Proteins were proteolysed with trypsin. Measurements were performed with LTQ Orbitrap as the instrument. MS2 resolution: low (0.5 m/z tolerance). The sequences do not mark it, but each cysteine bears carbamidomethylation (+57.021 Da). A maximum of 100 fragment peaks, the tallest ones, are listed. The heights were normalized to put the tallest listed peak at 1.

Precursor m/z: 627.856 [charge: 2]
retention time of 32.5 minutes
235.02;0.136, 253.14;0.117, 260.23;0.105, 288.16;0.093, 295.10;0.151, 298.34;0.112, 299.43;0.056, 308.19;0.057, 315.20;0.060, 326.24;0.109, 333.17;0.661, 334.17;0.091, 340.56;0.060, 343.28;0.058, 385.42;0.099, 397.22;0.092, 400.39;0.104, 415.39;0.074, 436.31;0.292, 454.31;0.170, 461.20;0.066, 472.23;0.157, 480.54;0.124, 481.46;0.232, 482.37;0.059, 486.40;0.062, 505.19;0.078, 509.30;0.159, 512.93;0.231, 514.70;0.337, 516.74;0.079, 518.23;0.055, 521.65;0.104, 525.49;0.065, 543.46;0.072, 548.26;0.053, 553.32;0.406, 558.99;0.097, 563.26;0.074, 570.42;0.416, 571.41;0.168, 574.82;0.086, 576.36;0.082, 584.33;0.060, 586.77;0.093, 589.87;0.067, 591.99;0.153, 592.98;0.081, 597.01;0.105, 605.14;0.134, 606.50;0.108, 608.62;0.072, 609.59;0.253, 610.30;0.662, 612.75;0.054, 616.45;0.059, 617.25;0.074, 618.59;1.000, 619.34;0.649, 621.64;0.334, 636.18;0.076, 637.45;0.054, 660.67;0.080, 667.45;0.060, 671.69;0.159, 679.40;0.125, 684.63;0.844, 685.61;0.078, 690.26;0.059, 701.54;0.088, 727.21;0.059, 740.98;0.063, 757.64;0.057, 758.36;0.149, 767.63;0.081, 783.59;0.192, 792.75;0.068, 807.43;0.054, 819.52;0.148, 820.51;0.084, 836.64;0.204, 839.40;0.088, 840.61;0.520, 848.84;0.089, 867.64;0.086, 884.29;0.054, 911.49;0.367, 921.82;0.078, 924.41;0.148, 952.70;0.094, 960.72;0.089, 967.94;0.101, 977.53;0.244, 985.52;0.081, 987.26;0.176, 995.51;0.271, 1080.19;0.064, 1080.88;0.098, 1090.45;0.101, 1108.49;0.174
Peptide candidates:
- ETIAGVNPNVIK (0.99)
Modified residues: none | Molecular formula: C55H95N15O18 | Calculated mass: 1253.6980 Da | Intensity explained: 34% | Precursor neutral mass: 1253.697 Da | Residues whose order the peaks leave open: E1-T2, P8-V10, I11-K12
Ion assignments: 260.23 y2, 326.24 b3-H2O, 397.22 b4-H2O, 415.39 b4, 454.31 b5-H2O, 472.23 b5, 512.93 y10(2+), 543.46 a6, 553.32 b6-H2O or y5-NH3, 570.42 y5, 618.59 parent-H2O(2+), 684.63 y6, 783.59 y7, 840.61 y8, 911.49 y9, 977.53 b10-H2O, 995.51 b10